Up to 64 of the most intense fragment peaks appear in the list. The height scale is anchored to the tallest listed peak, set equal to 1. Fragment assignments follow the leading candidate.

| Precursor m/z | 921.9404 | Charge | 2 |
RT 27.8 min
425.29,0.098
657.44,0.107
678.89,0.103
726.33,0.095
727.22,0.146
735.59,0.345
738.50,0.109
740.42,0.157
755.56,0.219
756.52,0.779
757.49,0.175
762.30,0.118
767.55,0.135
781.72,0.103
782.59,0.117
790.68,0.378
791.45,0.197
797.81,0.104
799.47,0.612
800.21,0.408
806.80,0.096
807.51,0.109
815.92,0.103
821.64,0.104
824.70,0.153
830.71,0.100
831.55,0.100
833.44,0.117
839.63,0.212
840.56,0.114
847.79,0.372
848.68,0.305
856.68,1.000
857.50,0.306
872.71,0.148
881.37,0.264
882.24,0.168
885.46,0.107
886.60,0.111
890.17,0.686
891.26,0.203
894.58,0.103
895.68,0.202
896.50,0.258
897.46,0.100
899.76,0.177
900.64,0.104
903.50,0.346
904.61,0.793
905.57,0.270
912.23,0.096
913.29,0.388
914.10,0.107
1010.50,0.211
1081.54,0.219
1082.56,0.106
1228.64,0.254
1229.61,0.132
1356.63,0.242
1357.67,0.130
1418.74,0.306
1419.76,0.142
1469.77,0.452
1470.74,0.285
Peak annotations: b_4 at 425.29, b_13(2+) at 678.89, b_7 at 726.33, b_14(2+) at 735.59, y_6 at 762.30, b_15(2+) at 799.47, y_7 at 833.44, b_16(2+) at 856.68, b_9 at 896.50, b_9 M+1 at 897.46, precursor-H2O(2+) at 913.29, b_10 at 1010.50, b_11 at 1081.54, b_11 M+1 at 1082.56, b_12 at 1228.64, b_12 M+1 at 1229.61, b_13 at 1356.63, b_13 M+1 at 1357.67, y_13 at 1418.74, y_13 M+1 at 1419.76, b_14 at 1469.77, b_14 M+1 at 1470.74
Candidate peptides:
* SSLHPM[Oxidation]GGLNAM[Oxidation]QLQNL 98%
Explained intensity: 39% | Bond coverage: 10 of 16 | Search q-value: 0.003 | Organism: Homo sapiens

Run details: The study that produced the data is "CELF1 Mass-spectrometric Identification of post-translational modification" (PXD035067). Material from Homo sapiens was analysed. Conditions of this sample: strain: MCF-10A; material: cells, GFP-CELF1 immunoprecipitate gel band; genotype: overexpression of GFP-tagged wild-type CELF1; extract: chymotrypsin digest. The proteins had been digested by chymotrypsin. Instrument used: Orbitrap Fusion Lumos. Fragmentation used: CID. Fragments were measured at unit resolution, so match them within 0.5 m/z.